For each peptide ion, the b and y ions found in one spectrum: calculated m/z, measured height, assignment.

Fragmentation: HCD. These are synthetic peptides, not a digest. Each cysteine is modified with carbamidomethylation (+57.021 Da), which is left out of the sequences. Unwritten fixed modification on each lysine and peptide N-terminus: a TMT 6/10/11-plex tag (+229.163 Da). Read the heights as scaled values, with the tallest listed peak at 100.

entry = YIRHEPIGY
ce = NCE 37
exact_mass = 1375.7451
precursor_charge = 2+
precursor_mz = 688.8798
m/e	Relative	ion
182.081	21	y1
239.103	10	y2
352.187	6	y3
393.234	38	b1
400.242	27	b4²⁺
449.239	43	y4
464.764	86	b5²⁺
506.318	29	b2
513.290	100	b6²⁺
569.832	34	b7²⁺
578.282	10	y5
598.343	26	b8²⁺
662.419	42	b3
715.341	17	y6
799.478	10	b4
871.442	13	y7
928.520	34	b5
984.526	37	y8

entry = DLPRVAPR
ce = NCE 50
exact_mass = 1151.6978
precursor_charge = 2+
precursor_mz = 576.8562
m/e	Relative	ion
175.119	56	y1
272.172	16	y2
343.209	10	y3
345.197	100	b1
348.219	5	y6²⁺
356.221	16	b4²⁺
404.761	10	y7²⁺
442.277	16	y4
458.281	60	b2
711.435	3	b4
808.515	3	y7

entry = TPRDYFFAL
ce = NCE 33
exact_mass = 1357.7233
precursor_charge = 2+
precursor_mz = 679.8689
m/e	Relative	ion
132.102	17	y1
203.139	35	y2
331.218	33	b1
350.207	100	y3
431.735	12	b5²⁺
505.269	27	b6²⁺
578.803	73	b7²⁺
584.372	2	b3
614.322	91	b8²⁺
660.339	3	y5
699.399	9	b4
862.462	2	b5
1009.530	7	b6
1028.520	14	y8
1156.599	8	b7
1227.636	2	b8

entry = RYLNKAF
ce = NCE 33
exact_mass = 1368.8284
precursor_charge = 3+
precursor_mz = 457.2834
m/e	Relative	ion
166.086	67	y1
193.639	29	b1²⁺
237.123	38	y2
275.171	11	b2²⁺
331.713	8	b3²⁺
386.271	11	b1
388.734	19	b4²⁺
567.363	19	b5²⁺
594.381	100	y3
602.882	10	b6²⁺
662.419	5	b3
708.424	25	y4
776.462	11	b4
821.508	8	y5
984.572	6	y6